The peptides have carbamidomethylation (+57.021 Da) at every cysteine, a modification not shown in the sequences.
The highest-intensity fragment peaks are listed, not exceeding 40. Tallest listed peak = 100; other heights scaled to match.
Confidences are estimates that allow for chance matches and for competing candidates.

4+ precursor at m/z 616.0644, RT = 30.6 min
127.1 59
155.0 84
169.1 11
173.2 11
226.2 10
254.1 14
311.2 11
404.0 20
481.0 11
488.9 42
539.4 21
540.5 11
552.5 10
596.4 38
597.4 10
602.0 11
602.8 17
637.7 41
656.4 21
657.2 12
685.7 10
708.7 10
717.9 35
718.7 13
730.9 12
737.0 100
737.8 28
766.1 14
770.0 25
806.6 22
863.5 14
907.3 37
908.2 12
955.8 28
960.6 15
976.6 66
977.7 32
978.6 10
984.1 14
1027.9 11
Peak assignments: y5 = 539.4, y6 +G = 596.4, y8 +PI = 806.6, y8^2 = 404.0, y9 +G = 863.5, y10 +P[Oxidation] = 976.6, y10^2 = 488.9, y15^2 = 708.7, y16^2 +D = 766.1, y19^2 +PGK = 907.3, y20^2 +P = 955.8, y21^2 +G = 984.1, y21^3 = 656.4, y22^2 +S = 1027.9, y22^3 = 685.7, y23^3 +P = 717.9, y24^3 +G = 737.0, y25^3 +V = 770.0, b2 +GP = 155.0, b4 +VG = 311.2, b14^2 = 602.8, a2 = 127.1, a3 = 226.2, b3 or y2-18 = 254.1, b13^2 or b7 = 552.5, y20^3 or b15-18^2 = 637.7, b25^3 or y24-18^3 = 730.9, y6 iso1 = 597.4, y10 iso1 = 977.7
Best candidate: GPVGPSGPPGKDGTSGHP[Oxidation]GPIGPP[Oxidation]GPR, probability 65%; other, probability 35%
Neutral mass: 2460.228 Da

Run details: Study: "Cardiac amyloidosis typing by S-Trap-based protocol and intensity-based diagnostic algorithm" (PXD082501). The origin of the sample is Homo sapiens. The sample: material: endomyocardial biopsy, amyloid-rich microdissected area; clinical group: cardiac amyloidosis; extract: S-Trap tryptic digest. Protein digestion was performed with trypsin. The instrument in this experiment was Orbitrap Fusion; ions were fragmented by HCD. The fragment scans are low resolution (about ±0.5 m/z).